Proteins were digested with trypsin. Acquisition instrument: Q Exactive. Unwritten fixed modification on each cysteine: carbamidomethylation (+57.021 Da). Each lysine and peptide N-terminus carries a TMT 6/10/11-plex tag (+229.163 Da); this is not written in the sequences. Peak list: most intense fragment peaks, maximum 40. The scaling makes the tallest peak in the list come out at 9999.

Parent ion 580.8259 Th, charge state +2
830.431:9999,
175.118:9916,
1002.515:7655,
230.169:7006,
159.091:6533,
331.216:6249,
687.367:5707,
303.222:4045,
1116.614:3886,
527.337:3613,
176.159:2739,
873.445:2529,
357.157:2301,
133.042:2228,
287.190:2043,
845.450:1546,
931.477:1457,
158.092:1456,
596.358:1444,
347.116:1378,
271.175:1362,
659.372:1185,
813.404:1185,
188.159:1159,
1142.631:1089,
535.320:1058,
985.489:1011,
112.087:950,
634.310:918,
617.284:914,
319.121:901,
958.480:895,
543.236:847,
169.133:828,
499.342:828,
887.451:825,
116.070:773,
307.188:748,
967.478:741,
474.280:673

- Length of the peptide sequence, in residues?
  Peptide length = 7 residues.

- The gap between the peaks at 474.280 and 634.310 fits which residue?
  Measured gap 160.030 versus residue mass 160.031: a match to cysteine (C) with carbamidomethylation.

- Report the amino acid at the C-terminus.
  The residue is arginine (R).

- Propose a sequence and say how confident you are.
  TPVCWLR
Confidence: very high, 98%
Lower-ranked matches: none close

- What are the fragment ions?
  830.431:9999 y(6),
175.118:9916 y(1),
1002.515:7655 ?,
230.169:7006 intact tag,
159.091:6533 imm(W),
331.216:6249 b(1),
687.367:5707 b(4),
303.222:4045 a(1),
1116.614:3886 ?,
527.337:3613 b(3),
176.159:2739 ?,
873.445:2529 b(5),
357.157:2301 internal PVC,
133.042:2228 imm(C(cam)),
287.190:2043 ?,
845.450:1546 a(5),
931.477:1457 ?,
158.092:1456 y(1)-NH3,
596.358:1444 ?,
347.116:1378 internal CW,
271.175:1362 y(2)-NH3,
659.372:1185 a(4),
813.404:1185 y(6)-NH3,
188.159:1159 ?,
1142.631:1089 ?,
535.320:1058 ?,
985.489:1011 ?,
112.087:950 imm(R-NH3),
634.310:918 y(4),
617.284:914 y(4)-NH3,
319.121:901 internal CW-CO,
958.480:895 ?,
543.236:847 internal PVCW,
169.133:828 ?,
499.342:828 a(3),
887.451:825 ?,
116.070:773 ?,
307.188:748 ?,
967.478:741 ?,
474.280:673 y(3)

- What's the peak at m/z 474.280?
  m/z 474.280 represents y(3), namely the last 3 residues (WLR), charge 1+.

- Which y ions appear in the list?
  y1, y3, y4 and y6.

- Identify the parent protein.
  UMOD/GP2/OIT3-like D8C domain-containing protein (NEMVEDRAFT_v1g239786, A7RPI5), residues 156 to 162 (shared; other genes: 14).

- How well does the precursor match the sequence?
  The m/z calculates to 580.8260, so the error is -0.2 ppm.